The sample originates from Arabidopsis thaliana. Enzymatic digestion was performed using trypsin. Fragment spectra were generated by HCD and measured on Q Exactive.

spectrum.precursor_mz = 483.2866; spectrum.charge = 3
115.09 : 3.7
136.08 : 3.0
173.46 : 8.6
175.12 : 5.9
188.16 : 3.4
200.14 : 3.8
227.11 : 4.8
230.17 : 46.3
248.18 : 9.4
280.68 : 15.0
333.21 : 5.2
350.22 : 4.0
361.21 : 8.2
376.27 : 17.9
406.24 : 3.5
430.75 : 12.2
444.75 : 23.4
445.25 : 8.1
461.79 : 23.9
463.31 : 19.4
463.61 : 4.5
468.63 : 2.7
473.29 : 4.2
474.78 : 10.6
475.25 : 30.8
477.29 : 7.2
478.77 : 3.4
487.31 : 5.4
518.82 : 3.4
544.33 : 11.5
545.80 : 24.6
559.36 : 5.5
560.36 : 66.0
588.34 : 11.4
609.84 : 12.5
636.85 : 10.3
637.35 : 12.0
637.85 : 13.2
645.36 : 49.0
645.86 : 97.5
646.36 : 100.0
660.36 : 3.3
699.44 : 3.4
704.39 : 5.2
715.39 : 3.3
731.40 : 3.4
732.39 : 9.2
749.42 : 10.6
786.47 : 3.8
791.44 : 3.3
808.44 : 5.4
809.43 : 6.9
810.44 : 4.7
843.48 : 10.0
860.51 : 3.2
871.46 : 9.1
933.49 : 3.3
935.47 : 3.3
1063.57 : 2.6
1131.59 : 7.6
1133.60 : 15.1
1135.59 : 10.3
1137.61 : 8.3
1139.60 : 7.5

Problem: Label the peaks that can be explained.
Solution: 376.27: y1 +K[TMT6plex] | 463.31: y2 +S | 560.36: y3 +P | 280.68: y3^2 | 860.51: y6 +GSR | 487.31: y7^2 +I | 544.33: y8^2 +N | 361.21: b1 +[TMT6plex]-M | 475.25: b2 +N | 588.34: b3 +I | 645.36: b4 +G | 732.39: b5 +S | 444.75: b6^2 +R | 699.44: y4-NH3 | 350.22: y4-NH3^2 | 786.47: y5-NH3 | 843.48: y6-NH3 | 871.46: b6-NH3 | 333.21: a1 | 704.39: a5 | 477.29: precursor-H2O^3 | 230.17: whole tag

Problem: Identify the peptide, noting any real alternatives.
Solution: [TMT6plex]-MNIGSRPSK[TMT6plex] [99%]

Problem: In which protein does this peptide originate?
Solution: Phosphoenolpyruvate carboxylase 2 (PPC2, Q5GM68), residues 747 to 755; the same sequence is also encoded elsewhere (other genes: 6).

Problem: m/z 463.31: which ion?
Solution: The peak at m/z 463.31 comes from y2, that is, the last 2 residues (SK), charge 1+.